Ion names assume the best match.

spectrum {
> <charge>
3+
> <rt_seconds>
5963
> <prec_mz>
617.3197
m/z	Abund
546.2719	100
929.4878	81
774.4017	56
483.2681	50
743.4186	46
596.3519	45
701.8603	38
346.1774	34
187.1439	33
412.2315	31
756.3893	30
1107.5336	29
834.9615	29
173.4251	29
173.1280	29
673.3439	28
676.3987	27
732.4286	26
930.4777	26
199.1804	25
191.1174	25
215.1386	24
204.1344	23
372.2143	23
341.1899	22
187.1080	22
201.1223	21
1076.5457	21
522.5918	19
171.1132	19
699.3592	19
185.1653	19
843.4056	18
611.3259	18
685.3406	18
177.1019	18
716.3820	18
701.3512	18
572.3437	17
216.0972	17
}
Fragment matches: {"204.13": "y2 +GK", "341.19": "y3 +H", "412.23": "y4 +A", "483.27": "y5 +A", "596.35": "y6 +L", "743.42": "y7 +F", "372.21": "y7^2", "929.49": "y9 +GE", "1076.55": "y10 +F", "673.34": "b6", "774.40": "b7 +T", "1107.53": "b10 +FGE", "187.11": "y2-NH3", "756.39": "b7-H2O", "173.13": "internal SI-CO", "187.14": "internal IT-CO", "201.12": "internal SI", "215.14": "internal IT", "216.10": "internal TN"}
Peptide candidates: {"KESITNTFGEFLAAHGK": "99%"}
Molecular formula: C83H128N22O26; Error: +0.1 ppm; Share of listed intensity explained: 53%; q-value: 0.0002; Protein match: 2,3-bisphosphoglycerate-independent phosphoglycerate mutase (gpmI, A0ABV1D7Z7); Protein's organism: Enterocloster hominis; Observed mass: 1848.937 Da; Stretches of unproven order: K1-N6, G9-E10, G16-K17

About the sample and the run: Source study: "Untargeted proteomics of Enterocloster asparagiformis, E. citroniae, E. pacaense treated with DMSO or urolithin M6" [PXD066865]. Recorded for this sample: material: cell lysate; treatment: vehicle (DMSO); time: 4 h. The digest was prepared with trypsin. Spectra were acquired on Orbitrap Fusion.